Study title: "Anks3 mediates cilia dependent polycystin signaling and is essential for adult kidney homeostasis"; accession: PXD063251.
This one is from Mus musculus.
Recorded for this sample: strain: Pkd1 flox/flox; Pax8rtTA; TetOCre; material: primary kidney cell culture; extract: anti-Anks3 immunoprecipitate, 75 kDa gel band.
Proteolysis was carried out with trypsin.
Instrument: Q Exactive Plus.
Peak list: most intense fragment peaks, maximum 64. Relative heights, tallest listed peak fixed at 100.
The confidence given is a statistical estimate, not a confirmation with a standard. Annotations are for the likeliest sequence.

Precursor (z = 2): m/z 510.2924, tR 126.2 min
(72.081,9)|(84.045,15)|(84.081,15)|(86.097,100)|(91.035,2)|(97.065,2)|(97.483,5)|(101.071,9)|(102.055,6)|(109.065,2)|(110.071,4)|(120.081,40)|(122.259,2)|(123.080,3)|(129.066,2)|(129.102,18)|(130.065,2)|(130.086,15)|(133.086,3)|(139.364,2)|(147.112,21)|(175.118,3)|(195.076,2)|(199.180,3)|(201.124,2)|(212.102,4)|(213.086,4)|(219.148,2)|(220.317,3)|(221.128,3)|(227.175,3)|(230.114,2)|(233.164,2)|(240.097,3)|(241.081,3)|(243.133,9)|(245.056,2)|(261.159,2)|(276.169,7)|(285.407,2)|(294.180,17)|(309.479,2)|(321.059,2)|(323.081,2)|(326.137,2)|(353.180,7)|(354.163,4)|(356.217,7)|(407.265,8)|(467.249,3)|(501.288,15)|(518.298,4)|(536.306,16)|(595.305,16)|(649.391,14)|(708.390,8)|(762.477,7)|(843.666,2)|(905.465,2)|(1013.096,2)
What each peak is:
y1	147.112
y2	294.180
y3	407.265
y4	536.306
y5	649.391
y6	762.477
y1-H2O	129.102
y1-NH3	130.086
y2-H2O	276.169
y4-H2O	518.298
b2-H2O	240.097
b2-NH3	241.081
b3-H2O	353.180
b3-NH3	354.163
b4-NH3	467.249
b5-H2O	595.305
b6-H2O	708.390
a1	101.071
a2	230.114
precursor-H2O 2+	501.288
internal LL-CO	199.180
internal LL	227.175
internal LF-CO	233.164
internal EL	243.133
internal LF	261.159
internal ELL	356.217
imm(E-H2O)	84.045
imm(K-NH3)	84.081
imm(L/I)	86.097
imm(E)	102.055
imm(F)	120.081
Sequence: QELLELFK
Confidence: 0.99
Calculated monoisotopic mass: 1018.5699 Da
Explained intensity: 84%
Backbone bonds with an ion: 6 of 7
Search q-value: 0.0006
Source protein: Large subunit GTPase 1 homolog (Lsg1, Q3UM18)
Taxon: Mus musculus
Order not shown by the fragments: Q1-E2